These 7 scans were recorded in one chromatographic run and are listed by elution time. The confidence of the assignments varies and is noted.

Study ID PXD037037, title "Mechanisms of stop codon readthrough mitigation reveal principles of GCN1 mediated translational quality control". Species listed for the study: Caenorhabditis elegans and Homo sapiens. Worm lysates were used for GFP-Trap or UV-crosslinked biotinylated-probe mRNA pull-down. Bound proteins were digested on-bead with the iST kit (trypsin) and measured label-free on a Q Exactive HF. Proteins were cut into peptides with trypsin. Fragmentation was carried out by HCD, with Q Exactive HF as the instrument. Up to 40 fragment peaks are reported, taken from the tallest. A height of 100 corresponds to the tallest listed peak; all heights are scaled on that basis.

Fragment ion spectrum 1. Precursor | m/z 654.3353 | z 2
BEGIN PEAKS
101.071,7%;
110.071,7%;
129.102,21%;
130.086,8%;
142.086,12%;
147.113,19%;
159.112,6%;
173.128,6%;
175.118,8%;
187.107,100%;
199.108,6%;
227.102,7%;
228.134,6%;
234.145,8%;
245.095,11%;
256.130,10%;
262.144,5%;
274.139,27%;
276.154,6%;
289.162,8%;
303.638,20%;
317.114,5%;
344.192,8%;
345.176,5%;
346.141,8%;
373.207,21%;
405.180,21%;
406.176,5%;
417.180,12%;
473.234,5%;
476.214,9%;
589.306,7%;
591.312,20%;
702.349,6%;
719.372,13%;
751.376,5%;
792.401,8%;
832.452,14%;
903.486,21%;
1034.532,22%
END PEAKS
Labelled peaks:
y(1) +K	147.113
y(2) +S	234.145
y(5) +TQQ	591.312
y(6) +Q	719.372
y(7) +I	832.452
y(8) +A	903.486
y(9) +M	1034.532
b(2) +SK(cm)	274.139
b(3) +M	405.180
b(4) +A	476.214
b(5) +I	589.306
y(1)-H2O	129.102
y(1)-NH3	130.086
y(3)-H2O	344.192
y(3)-NH3	345.176
y(4)-NH3	473.234
y(6)-NH3	702.349
b(2)-H2O	256.130
immonium Q	101.071
Ranked matches: {"SK(cm)MAIQTQQSK": "likely"}

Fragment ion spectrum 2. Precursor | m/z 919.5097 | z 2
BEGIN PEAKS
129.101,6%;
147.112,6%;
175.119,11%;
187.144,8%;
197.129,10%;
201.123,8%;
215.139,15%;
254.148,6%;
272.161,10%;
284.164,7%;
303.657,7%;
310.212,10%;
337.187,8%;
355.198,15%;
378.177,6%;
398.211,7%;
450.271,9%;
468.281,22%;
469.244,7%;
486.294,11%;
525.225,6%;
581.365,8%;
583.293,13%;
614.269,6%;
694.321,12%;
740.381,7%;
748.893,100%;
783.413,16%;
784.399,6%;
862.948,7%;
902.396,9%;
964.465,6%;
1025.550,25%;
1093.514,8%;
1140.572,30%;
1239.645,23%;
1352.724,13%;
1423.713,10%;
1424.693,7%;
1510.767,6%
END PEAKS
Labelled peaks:
y(1) +K	147.112
y(4) +GGH	398.211
y(5) +A	469.244
y(6) +N	583.293
y(8) +SI	783.413
y(10) +GK(cam)	1025.550
y(11) +D	1140.572
y(12) +V	1239.645
y(13) +L	1352.724
y(15) +SA	1510.767
b(2) +LT	215.139
b(5) +LSA	486.294
y(1)-H2O	129.101
b(2)-H2O	197.129
b(3)-H2O	310.212
b(5)-H2O	468.281
b(6)-H2O	581.365
a(2)	187.144
internal LS	201.123
internal LSA-H2O	254.148
internal LSA	272.161
Ranked matches: {"LTLSALVDGK(cam)SINAGGHK": "likely"}

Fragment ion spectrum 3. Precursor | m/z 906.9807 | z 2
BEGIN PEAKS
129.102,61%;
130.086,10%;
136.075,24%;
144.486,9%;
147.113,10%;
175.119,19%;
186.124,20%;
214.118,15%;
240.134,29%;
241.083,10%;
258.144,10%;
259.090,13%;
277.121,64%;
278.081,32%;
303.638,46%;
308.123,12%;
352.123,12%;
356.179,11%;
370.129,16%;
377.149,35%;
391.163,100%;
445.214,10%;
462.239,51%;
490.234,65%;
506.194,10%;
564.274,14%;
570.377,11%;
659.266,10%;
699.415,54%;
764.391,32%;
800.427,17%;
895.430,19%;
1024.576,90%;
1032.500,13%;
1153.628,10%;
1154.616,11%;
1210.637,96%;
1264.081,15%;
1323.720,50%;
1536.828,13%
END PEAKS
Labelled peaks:
y(1) +K	147.113
y(5)	570.377
y(6) +E	699.415
y(9) +PID	1024.576
y(10) +E	1153.628
y(11) +G	1210.637
y(12) +I	1323.720
y(14) +NV	1536.828
b(2) +IM(diox)	277.121
b(3) +N	391.163
b(4) +V	490.234
y(1)-H2O	129.102
y(1)-NH3	130.086
a(4)	462.239
internal NV-CO	186.124
internal NV	214.118
internal M(diox)N	278.081
internal M(diox)NV	377.149
Ranked matches: {"IM(diox)NVIGEPIDERGPIK": "probable"}

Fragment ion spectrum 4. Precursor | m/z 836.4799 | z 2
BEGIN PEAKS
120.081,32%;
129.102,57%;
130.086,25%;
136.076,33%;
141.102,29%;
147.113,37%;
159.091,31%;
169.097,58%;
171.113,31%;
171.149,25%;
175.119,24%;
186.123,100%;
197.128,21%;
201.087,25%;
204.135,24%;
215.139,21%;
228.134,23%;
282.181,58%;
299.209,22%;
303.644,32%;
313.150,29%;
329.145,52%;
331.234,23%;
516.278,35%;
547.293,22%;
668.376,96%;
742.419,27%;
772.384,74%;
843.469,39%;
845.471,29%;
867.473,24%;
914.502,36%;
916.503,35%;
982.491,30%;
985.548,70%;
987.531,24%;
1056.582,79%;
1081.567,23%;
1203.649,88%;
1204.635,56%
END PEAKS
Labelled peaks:
y(1) +R	175.119
y(8)	742.419
y(9) +T	843.469
y(10) +A	914.502
y(11) +A	985.548
y(12) +A	1056.582
y(13) +F	1203.649
b(2) +AV	171.113
y(7)-NH3	668.376
internal PIA	282.181
immonium F	120.081
Ranked matches: {"AVLK(cam)FAAATGATPIAGR": "likely"}

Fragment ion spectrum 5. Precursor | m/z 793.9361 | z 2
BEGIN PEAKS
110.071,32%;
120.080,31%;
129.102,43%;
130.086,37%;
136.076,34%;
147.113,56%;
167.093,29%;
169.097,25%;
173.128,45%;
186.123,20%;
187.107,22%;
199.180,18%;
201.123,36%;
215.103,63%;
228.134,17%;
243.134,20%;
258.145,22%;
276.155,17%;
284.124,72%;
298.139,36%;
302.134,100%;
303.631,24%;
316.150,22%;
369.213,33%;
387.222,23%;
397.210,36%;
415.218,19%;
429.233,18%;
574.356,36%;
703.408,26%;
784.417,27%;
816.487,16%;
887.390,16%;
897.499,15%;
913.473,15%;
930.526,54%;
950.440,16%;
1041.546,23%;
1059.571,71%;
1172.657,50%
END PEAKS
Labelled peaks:
y(1) +K	147.113
y(2) +E	276.155
y(4) +K(cam)I	574.356
y(6) +LE	816.487
y(7) +N	930.526
y(8) +E	1059.571
y(9) +L	1172.657
b(2) +VD	215.103
b(3) +S	302.134
b(4) +L	415.218
y(1)-H2O	129.102
y(1)-NH3	130.086
y(2)-H2O	258.145
y(8)-H2O	1041.546
b(3)-H2O	284.124
b(4)-H2O	397.210
a(2)	187.107
a(4)	387.222
internal SL-CO	173.128
internal SL	201.123
internal NL	228.134
internal LE	243.134
internal DSL-H2O	298.139
internal DSL	316.150
internal DSLL	429.233
Ranked matches: {"VDSLLENLEK(cam)IEK": "likely"}

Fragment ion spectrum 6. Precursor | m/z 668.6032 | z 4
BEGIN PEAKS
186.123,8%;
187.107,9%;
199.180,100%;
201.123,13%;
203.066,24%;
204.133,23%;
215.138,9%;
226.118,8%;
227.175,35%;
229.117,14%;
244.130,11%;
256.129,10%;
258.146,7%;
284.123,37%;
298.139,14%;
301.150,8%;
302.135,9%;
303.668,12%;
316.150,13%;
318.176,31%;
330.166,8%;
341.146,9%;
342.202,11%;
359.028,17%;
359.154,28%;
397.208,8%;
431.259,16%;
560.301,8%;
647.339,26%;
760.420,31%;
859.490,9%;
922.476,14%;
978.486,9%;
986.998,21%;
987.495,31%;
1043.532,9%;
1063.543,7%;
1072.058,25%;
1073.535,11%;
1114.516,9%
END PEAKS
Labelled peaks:
y(2) +GK	204.133
y(3) +N	318.176
y(4) +L	431.259
y(5) +E	560.301
y(6) +S	647.339
y(7) +I	760.420
y(8) +V	859.490
y(17) 2+	987.495
b(2) +IL	227.175
b(3) +D	342.202
y(2)-H2O	186.123
y(2)-NH3	187.107
y(3)-NH3	301.150
y(17)-H2O 2+	978.486
y(19)-H2O 2+	1063.543
a(2)	199.180
internal IS	201.123
internal DS	203.066
internal SVG-H2O	226.118
internal LD	229.117
internal SVG	244.130
internal DSV-H2O	284.123
internal LDS-H2O	298.139
internal DSV	302.135
internal LDS	316.150
internal ISE	330.166
internal DSVG	359.154
Ranked matches: {"ILDSVGIEADDDRLNK(cm)VISELNGK": "unlikely"}

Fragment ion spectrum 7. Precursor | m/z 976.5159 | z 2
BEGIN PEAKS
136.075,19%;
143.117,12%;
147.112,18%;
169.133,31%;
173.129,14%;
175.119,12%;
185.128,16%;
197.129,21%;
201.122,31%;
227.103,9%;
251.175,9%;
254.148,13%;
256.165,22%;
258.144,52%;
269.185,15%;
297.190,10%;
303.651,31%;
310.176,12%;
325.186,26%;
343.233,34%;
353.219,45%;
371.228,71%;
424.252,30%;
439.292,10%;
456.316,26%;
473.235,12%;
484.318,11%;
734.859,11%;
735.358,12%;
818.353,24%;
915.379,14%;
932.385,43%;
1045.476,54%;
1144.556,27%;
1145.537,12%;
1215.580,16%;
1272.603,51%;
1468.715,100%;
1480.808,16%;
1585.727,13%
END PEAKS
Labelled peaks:
y(1) +K	147.112
y(8)	818.353
y(9) +N	932.385
y(10) +I	1045.476
y(11) +V	1144.556
y(12) +A	1215.580
y(13) +G	1272.603
y(15) +PV	1468.715
y(15) 2+	734.859
b(2) +IS	201.122
b(4) +LG	371.228
b(5) +L	484.318
y(3)-NH3	258.144
y(5)-NH3	473.235
y(9)-NH3	915.379
b(4)-H2O	353.219
a(2)	173.129
a(4)	343.233
a(5)	456.316
internal PV-CO	169.133
internal PV	197.129
internal PVG	254.148
internal PVGA	325.186
internal PVGAV	424.252
y(15) 2+ iso1	735.358
Ranked matches: {"ISLGLPVGAVINC(cam)AD(-h2o)NTGAK": "probable"}